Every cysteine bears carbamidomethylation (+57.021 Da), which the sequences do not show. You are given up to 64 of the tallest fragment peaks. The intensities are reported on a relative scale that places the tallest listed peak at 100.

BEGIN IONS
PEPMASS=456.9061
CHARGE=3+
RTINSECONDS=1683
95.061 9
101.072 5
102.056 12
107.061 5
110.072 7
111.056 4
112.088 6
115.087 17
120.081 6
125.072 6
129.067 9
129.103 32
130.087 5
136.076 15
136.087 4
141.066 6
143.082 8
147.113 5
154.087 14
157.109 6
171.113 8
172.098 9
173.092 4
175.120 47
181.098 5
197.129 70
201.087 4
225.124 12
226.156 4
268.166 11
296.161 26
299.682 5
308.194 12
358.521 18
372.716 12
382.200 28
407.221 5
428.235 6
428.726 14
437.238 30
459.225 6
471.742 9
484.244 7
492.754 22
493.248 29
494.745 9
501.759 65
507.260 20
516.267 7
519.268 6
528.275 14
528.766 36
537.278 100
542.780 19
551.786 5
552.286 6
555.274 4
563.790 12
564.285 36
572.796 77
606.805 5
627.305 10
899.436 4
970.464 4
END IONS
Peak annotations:
ion	m/z
Q immonium	101.07
E immonium	102.06
R-NH3 immonium	112.09
int. AA-CO	115.09
int. AA	143.08
y1-H2O	157.11
int. AE-CO	173.09
y1	175.12
a2	197.13
int. AE	201.09
b2	225.12
a3	268.17
b3	296.16
y4-NH3++	299.68
y4++	308.19
y8+++	358.52
y5++	372.72
y9+++	382.20
y6-H2O++	428.24
y6-NH3++	428.73
y6++	437.24
y7-H2O++	492.75
y7-NH3++	493.25
y7++	501.76
y8-H2O++	528.28
y8-NH3++	528.77
y8++	537.28
y9-H2O++	563.79
y9-NH3++	564.29
y9++	572.80
Candidate: [Gln->pyro-Glu]-QLAAEEEQRRR, probability 0.99
PTMs: cyclisation to pyroglutamate on the N-terminus
Elemental formula: C55H93N21O20
Bond coverage: 7 of 10
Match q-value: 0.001
Organism: Mus musculus
Order not fixed by the main ion series: Q1-L2, Q8-R10

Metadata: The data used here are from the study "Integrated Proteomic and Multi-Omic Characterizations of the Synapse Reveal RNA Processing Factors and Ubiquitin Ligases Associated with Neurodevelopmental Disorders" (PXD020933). The study's record names Homo sapiens and Mus musculus. Recorded for this sample: material: cortex; genotype: wild type; treatment: immunoprecipitation with anti-CUL3; time: adult; extract: immunoprecipitate. The digest was prepared with trypsin. Peptides were fragmented with HCD and the spectra were recorded on Q Exactive.